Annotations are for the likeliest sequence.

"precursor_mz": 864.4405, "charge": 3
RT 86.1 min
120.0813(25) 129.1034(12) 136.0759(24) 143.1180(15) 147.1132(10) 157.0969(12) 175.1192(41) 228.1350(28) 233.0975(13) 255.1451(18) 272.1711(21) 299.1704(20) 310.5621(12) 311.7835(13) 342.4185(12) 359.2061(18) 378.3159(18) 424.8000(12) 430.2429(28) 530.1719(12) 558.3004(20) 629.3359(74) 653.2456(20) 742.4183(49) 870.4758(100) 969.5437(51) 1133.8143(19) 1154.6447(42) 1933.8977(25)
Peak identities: 175.1192 -> y1, 272.1711 -> y2, 359.2061 -> y3, 430.2429 -> y4, 558.3004 -> y5, 629.3359 -> y6, 742.4183 -> y7, 870.4758 -> y8, 969.5437 -> y9, 1154.6447 -> y11, 233.0975 -> b2, 653.2456 -> b6, 255.1451 -> y2-NH3, 228.1350 -> internal-IN, 299.1704 -> internal-INA
Sequences that fit: {"TMMM[Oxidation]AAIESATGIINAVQIAQASPR": "55%", "TMM[Oxidation]MAAIESATGIINAVQIAQASPR": "40%", "TM[Oxidation]MMAAIESATGIINAVQIAQASPR": "5%"}
Too few site-determining ions to place the modification firmly.
Neutral mass: 2590.300 Da

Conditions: The protease here was trypsin. What were the spectra measured on? Q Exactive.